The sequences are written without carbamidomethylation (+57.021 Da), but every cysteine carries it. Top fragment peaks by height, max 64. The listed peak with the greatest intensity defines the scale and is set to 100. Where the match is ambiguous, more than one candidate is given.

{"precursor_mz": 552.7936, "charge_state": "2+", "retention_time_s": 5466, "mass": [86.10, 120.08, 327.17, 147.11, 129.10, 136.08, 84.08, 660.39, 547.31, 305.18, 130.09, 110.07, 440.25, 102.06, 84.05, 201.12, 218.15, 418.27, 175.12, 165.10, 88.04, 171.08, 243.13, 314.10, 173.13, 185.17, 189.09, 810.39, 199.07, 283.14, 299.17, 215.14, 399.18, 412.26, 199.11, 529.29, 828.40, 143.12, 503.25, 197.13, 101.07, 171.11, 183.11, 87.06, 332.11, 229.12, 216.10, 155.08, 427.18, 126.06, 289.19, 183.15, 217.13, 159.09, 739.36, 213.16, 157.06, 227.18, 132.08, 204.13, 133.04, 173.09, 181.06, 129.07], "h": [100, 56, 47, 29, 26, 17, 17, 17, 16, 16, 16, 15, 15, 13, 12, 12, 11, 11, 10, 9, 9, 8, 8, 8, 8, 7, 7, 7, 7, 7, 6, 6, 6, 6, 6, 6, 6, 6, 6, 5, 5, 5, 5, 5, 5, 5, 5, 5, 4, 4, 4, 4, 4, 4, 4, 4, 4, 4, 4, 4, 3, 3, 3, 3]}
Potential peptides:
1. ESDLLELSAK - 99%
Calculated mass: 1103.5710 Da; Precursor error: +1.5 ppm; Explained intensity: 49%; Bond coverage: 7 of 9; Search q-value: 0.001; Source protein: Activating signal cointegrator 1 complex subunit 3 (CELE_Y54E2A.4, Q9XWI1); Organism: Caenorhabditis elegans
Fragment assignments: 84.05 is Imm-E-18 | 84.08 is Imm-K-17 | 86.10 is Imm-L/I | 88.04 is Imm-D | 102.06 is a1 | 129.10 is y1-18 | 130.09 is y1-17 | 147.11 is y1 | 189.09 is a2 | 199.07 is b2-18 | 201.12 is y2-17 | 218.15 is y2 | 305.18 is y3 | 314.10 is b3-18 | 332.11 is b3 | 418.27 is y4 | 427.18 is b4-18 | 529.29 is y5-18 | 547.31 is y5 | 660.39 is y6

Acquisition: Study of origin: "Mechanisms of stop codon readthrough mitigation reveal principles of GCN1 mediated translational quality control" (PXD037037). Species listed for the study: Caenorhabditis elegans and Homo sapiens. The sample was digested using trypsin. Data were collected with HCD fragmentation on Q Exactive HF.